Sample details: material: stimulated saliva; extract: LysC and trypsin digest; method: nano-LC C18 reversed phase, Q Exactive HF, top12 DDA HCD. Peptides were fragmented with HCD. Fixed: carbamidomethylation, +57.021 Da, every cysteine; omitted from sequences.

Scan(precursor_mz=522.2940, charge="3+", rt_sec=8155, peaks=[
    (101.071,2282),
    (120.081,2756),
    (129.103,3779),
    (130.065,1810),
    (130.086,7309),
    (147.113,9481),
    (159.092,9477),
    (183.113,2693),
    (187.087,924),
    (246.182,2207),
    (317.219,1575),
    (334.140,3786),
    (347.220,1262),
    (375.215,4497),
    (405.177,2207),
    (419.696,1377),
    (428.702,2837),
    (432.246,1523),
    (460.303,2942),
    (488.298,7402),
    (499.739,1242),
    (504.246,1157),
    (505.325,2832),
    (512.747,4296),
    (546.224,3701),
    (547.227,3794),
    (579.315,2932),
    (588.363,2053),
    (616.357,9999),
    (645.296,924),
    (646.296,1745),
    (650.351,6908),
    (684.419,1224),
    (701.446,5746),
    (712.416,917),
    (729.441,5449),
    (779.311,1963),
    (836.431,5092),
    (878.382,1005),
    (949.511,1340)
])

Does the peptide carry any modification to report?
No modification to report.

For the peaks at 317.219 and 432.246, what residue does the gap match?
Spacing 115.027 -> aspartate (D), residue mass 115.027.

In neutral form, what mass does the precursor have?
1563.860 Da, where the mass equals 3 times (m/z − 1.00728).

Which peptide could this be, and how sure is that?
RAFIQLWAFDAVK (prob. 99%)

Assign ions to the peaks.
101.07,imm. Q
120.08,imm. F
129.10,y1-H2O
130.09,y1-NH3
147.11,y1
159.09,imm. W
246.18,y2
317.22,y3
334.14,int(AFD)
347.22,a3
375.22,b3
405.18,int(AFDA)
432.25,y4
460.30,a4
488.30,b4
579.32,y5
588.36,a5
616.36,b5
650.35,y6
701.45,a6
712.42,b6-NH3
729.44,b6
836.43,y7
949.51,y8

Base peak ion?
The identity of the m/z 616.357 peak is b5: the first 5 residues (RAFIQ), charge 1+.